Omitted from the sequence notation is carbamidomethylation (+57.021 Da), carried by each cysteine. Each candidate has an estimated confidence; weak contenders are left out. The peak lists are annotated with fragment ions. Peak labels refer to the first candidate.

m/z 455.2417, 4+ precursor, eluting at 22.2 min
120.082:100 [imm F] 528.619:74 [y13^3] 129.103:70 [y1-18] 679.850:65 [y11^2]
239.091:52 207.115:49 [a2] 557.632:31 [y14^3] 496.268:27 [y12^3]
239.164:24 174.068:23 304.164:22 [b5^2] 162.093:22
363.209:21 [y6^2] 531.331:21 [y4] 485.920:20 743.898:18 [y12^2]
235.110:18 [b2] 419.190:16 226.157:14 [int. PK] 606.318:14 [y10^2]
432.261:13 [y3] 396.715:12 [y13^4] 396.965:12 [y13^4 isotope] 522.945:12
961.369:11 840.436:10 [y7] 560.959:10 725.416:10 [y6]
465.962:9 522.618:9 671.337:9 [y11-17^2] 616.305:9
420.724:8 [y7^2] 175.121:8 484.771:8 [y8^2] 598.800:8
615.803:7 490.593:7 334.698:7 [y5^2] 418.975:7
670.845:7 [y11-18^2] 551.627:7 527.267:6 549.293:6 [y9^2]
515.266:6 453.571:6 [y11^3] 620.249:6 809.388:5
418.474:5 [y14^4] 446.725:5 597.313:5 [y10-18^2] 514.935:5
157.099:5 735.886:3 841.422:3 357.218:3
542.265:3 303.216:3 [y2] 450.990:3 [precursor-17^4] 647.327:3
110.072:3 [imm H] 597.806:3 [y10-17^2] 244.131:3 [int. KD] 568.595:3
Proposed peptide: FSPKFNEKDGHVERK
Posterior probability: 99%
Not ruled out: none
Elemental formula: C81H124N24O24; Precursor mass error: +8.6 ppm; Share of listed intensity explained: 68%; Backbone bonds with an ion: 13 of 14; Protein match: ADP-ribose pyrophosphatase, mitochondrial (NUDT9, Q9BW91); Protein's organism: Homo sapiens; Order not shown by the fragments: R14-K15

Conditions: Sample source (organism): Homo sapiens. Ions fragmented via HCD.